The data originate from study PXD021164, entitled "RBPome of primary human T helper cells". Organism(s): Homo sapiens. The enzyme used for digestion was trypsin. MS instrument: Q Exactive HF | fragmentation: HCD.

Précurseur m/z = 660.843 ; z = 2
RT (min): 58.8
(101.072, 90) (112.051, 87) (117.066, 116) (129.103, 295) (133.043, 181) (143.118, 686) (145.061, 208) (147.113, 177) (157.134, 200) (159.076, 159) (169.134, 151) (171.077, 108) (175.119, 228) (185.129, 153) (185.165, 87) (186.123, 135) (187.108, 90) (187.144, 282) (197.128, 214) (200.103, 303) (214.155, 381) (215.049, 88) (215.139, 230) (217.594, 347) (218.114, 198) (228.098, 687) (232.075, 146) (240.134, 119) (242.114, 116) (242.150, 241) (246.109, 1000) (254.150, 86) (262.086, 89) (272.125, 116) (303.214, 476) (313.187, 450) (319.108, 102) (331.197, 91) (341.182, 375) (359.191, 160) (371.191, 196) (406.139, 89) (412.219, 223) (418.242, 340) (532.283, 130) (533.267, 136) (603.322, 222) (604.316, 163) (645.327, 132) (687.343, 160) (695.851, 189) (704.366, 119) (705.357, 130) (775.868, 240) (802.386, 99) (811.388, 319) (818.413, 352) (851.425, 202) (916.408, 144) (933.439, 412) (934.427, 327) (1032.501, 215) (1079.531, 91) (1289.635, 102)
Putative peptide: [Carbamidomethyl]-LAEVGQYEQVK
Reliability: 40%
Alternative assignments: nothing close
Fragment annotation:
(101.072, 90)[immonium Q] (112.051, 87)[?] (117.066, 116)[?] (129.103, 295)[y(1)-H2O] (133.043, 181)[?] (143.118, 686)[a(1)] (145.061, 208)[?] (147.113, 177)[y(1)] (157.134, 200)[?] (159.076, 159)[?] (169.134, 151)[?] (171.077, 108)[?] (175.119, 228)[?] (185.129, 153)[?] (185.165, 87)[?] (186.123, 135)[?] (187.108, 90)[?] (187.144, 282)[?] (197.128, 214)[?] (200.103, 303)[?] (214.155, 381)[a(2)] (215.049, 88)[?] (215.139, 230)[?] (217.594, 347)[?] (218.114, 198)[?] (228.098, 687)[?] (232.075, 146)[?] (240.134, 119)[?] (242.114, 116)[?] (242.150, 241)[b(2)] (246.109, 1000)[?] (254.150, 86)[?] (262.086, 89)[?] (272.125, 116)[?] (303.214, 476)[?] (313.187, 450)[?] (319.108, 102)[?] (331.197, 91)[?] (341.182, 375)[?] (359.191, 160)[?] (371.191, 196)[b(3)] (406.139, 89)[?] (412.219, 223)[?] (418.242, 340)[?] (532.283, 130)[?] (533.267, 136)[?] (603.322, 222)[?] (604.316, 163)[?] (645.327, 132)[?] (687.343, 160)[?] (695.851, 189)[?] (704.366, 119)[?] (705.357, 130)[?] (775.868, 240)[?] (802.386, 99)[?] (811.388, 319)[?] (818.413, 352)[b(7)] (851.425, 202)[y(7)] (916.408, 144)[?] (933.439, 412)[?] (934.427, 327)[?] (1032.501, 215)[?] (1079.531, 91)[y(9)] (1289.635, 102)[?]